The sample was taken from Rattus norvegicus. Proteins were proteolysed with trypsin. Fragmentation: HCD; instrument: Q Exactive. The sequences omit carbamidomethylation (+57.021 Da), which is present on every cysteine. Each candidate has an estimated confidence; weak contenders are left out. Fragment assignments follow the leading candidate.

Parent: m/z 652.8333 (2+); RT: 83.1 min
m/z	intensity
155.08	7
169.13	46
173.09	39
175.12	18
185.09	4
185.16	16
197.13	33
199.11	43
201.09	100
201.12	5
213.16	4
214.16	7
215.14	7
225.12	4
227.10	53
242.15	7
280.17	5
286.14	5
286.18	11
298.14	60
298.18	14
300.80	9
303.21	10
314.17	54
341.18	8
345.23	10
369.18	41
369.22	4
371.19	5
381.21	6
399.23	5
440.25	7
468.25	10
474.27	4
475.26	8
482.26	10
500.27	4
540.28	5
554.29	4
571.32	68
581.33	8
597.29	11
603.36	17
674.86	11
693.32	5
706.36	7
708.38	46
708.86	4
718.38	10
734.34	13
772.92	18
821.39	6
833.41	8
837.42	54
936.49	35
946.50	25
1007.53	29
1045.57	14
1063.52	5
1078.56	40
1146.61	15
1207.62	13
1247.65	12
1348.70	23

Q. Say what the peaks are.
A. 175.12 [y1 +R] | 345.23 [y3 +AV] | 474.27 [y4 +E] | 571.32 [y5 +P] | 708.38 [y6 +H] | 837.42 [y7 +E] | 936.49 [y8 +V] | 1007.53 [y9 +A] | 1078.56 [y10 +A] | 1207.62 [y11 +E] | 227.10 [b2 +PE] | 298.14 [b3 +A] | 369.18 [b4 +A] | 468.25 [b5 +V] | 597.29 [b6 +E] | 734.34 [b7 +H] | 554.29 [y5-17] | 199.11 [a2] | 341.18 [a4] | 440.25 [a5] | 706.36 [a7] | 173.09 [int. EA-28] | 201.09 [int. EA] | 242.15 [int. AAV] | 371.19 [int. EAAV]

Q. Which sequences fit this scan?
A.
- PEAAVEHPEAVR	near certain

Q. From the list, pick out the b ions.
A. b2, b3, b4, b5, b6 and b7.

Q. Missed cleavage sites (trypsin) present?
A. None.

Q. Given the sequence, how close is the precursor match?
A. Expected m/z 652.8333; deviation 0.0 ppm.

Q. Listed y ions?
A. y1, y3, y4, y5, y6, y7, y8, y9, y10 and y11.